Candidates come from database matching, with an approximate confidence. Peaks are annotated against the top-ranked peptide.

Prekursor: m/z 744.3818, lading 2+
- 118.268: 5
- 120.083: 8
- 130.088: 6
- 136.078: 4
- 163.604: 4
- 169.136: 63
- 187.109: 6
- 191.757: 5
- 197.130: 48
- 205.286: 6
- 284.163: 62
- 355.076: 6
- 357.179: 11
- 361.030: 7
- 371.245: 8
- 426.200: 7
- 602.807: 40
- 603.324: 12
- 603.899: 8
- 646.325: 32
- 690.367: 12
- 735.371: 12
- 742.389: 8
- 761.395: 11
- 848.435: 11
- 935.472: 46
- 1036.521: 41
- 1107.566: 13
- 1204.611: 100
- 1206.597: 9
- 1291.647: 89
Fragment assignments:
* 371.25 = y_3 +PVR
* 690.37 = y_6 +STM
* 761.40 = y_7 +A
* 848.44 = y_8 +S
* 935.47 = y_9 +S
* 1036.52 = y_10 +T
* 1107.57 = y_11 +A
* 1204.61 = y_12 +P
* 602.81 = y_12++
* 1291.65 = y_13 +S
* 646.33 = y_13++
* 197.13 = b_2 +PV
* 284.16 = b_3 +S
* 169.14 = a_2
* 735.37 = parent-H2O++
* 187.11 = int(VS)
* 357.18 = int(SPAT)
Peptide: PVSPATSSASTMPVR
Assignment confidence: 0.99
Chemical formula: C62H106N18O22S | Bonds covered: 9 of 14 | Protein: Tumor necrosis factor receptor superfamily member 8 (TNFRSF8, P28908) | Residues: 181-195 | Protein's organism: Homo sapiens | Precursor neutral mass: 1486.749 Da

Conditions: Sample from Homo sapiens. Tandem mass spectra were obtained by HCD.